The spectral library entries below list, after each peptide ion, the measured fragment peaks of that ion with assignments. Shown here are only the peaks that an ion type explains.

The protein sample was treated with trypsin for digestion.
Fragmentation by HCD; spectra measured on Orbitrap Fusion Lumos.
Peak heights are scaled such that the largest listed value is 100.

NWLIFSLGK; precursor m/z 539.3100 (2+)
* peak 120.081 / 2 imm F
* peak 147.114 / 3 y1
* peak 159.093 / 15 imm W
* peak 201.124 / 3 int SL
* peak 204.136 / 12 y2
* peak 261.163 / 3 int IF
* peak 273.136 / 78 a2
* peak 283.120 / 10 b2-H2O
* peak 284.102 / 13 b2-NH3
* peak 301.130 / 33 b2
* peak 317.220 / 7 y3
* peak 397.190 / 3 b3-NH3
* peak 404.253 / 16 y4
* peak 414.215 / 20 b3
* peak 461.276 / 4 int LIFS
* peak 473.771 / 3 y8-NH3(2+)
* peak 474.275 / 4 y8-NH3(2+) isotope
* peak 530.798 / 9 parent-NH3(2+)
* peak 551.321 / 37 y5
* peak 664.404 / 62 y6
* peak 777.489 / 100 y7
Confidence in the match: firm